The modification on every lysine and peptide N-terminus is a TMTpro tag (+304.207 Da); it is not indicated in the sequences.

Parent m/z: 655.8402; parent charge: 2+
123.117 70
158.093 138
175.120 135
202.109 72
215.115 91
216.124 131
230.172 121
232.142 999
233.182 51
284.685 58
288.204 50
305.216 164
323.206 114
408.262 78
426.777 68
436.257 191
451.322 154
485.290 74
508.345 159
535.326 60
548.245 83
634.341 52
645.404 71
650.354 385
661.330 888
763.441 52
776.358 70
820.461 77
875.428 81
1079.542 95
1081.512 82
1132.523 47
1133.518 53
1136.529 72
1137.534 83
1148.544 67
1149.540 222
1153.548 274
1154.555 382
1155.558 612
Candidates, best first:
1. MVDLGSGDGR | very high, 99%
Elemental formula: C47[13C]7H92N14[15N]2O19S | Calculated mass: 1309.6621 Da | Precursor mass error: +2.9 ppm | Explained intensity: 53% | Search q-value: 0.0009 | Protein: Adenine nucleotide translocase lysine N-methyltransferase (Antkmt, Q501J2) | Residues: 79-88 | Order taken from the database: S6-D8
Peak annotations: y1-NH3 at 158.093, y1 at 175.120, y2-NH3 at 215.115, y2 at 232.142, cleaved tag at 305.216, a1 at 408.262, b1 at 436.257, b2 at 535.326, y6 at 548.245, b3 at 650.354, y7 at 661.330, b4 at 763.441, y8 at 776.358, b5 at 820.461, y9 at 875.428, b8 at 1079.542

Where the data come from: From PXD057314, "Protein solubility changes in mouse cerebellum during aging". The sample is from Mus musculus. Sample details: run type: fraction series; material: cerebellum; fraction: 64. Protein digestion was performed with trypsin. Acquired on Orbitrap Exploris 480 with HCD.